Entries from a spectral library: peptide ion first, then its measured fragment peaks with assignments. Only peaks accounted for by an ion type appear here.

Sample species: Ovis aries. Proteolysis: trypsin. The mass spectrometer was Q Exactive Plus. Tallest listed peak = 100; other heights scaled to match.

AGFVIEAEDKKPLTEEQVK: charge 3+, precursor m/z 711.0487
[147.1126, 21] "y1"
[205.0969, 6] "int(GF)"
[215.1386, 10] "int(LT)"
[219.1493, 18] "int(FV-CO)"
[243.1330, 15] "int(IE)"
[244.1287, 11] "int(DK)"
[246.1809, 13] "y2"
[247.1445, 7] "int(FV)"
[257.1978, 7] "int(KK)"
[276.1340, 68] "b3"
[304.1643, 8] "int(GFV)"
[314.1726, 10] "int(IEA)"
[347.2078, 23] "a4"
[357.2144, 8] "y3-NH3"
[375.2024, 19] "b4"
[503.2822, 7] "y4"
[600.3554, 7] "y10^2"
[698.3331, 11] "int(PLTEEQ)"
[733.3743, 17] "y6"
[757.9040, 14] "y13^2"
[813.4253, 6] "y14-H2O^2"
[813.9216, 10] "y14-NH3^2"
[822.4313, 20] "y14^2"
[846.4532, 10] "y7"
[878.9692, 34] "y15^2"
[925.4988, 8] "y8-H2O"
[928.4999, 12] "y16^2"
[943.5085, 100] "y8"
[1071.6019, 26] "y9"
[1199.7063, 10] "y10"
[1314.7184, 7] "y11"
Probability correct: 99%